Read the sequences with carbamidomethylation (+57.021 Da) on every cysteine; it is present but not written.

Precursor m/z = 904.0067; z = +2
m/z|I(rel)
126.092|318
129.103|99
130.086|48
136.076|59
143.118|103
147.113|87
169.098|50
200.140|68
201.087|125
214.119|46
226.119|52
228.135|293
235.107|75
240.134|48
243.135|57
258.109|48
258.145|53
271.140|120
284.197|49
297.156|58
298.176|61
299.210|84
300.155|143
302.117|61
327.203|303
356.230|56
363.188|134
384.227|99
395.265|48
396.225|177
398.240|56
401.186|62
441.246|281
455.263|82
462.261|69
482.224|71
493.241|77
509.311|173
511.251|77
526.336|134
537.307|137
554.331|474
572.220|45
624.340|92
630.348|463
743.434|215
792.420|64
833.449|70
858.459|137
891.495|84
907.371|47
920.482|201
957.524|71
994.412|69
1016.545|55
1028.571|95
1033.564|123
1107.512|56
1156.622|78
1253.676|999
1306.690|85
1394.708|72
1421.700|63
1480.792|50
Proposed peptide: (ac)-KGVNLPGAAVDLPAVSEK (prob. 85%); or K(ac)GVNLPGAAVDLPAVSEK (prob. 10%)
The site of the modification is ambiguous.
Chemical formula: C80H135N21O26 | Calculated monoisotopic mass: 1805.9887 Da | Share of listed intensity explained: 66% | Observed mass: 1805.999 Da | Residues the ladder does not order: K1-G2, G7-A8, P13-A14, S16-E17
Peaks accounted for, taking the likeliest candidate: 1253.676 (y13), 554.331 (b5), 630.348 (y6), 327.203 (b3), 228.135 (b2), 441.246 (b4), 743.434 (y7), 396.225 (int(PGAAV)), 537.307 (b5-NH3), 858.459 (y8), 363.188 (y3), 526.336 (a5), 271.140 (int(GVN)), 143.118 (a1), 129.103 (y1-H2O), 384.227 (int(GVNL)), 1028.571 (y10), 147.113 (y1), 299.210 (a3), 1156.622 (y12), 511.251 (int(PGAAVD)), 957.524 (y9), 833.449 (b9-NH3), 462.261 (y4), 200.140 (a2), 297.156 (int(PGAA)), 258.145 (y2-H2O), 226.119 (int(PGA)), 169.098 (int(PA)), 1480.792 (y15), 130.086 (y1-NH3), 214.119 (int(VN))

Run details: Organism(s): Homo sapiens. Sample details: material: cell line; strain: CAOV3. The sample was digested using trypsin. Fragmentation | HCD.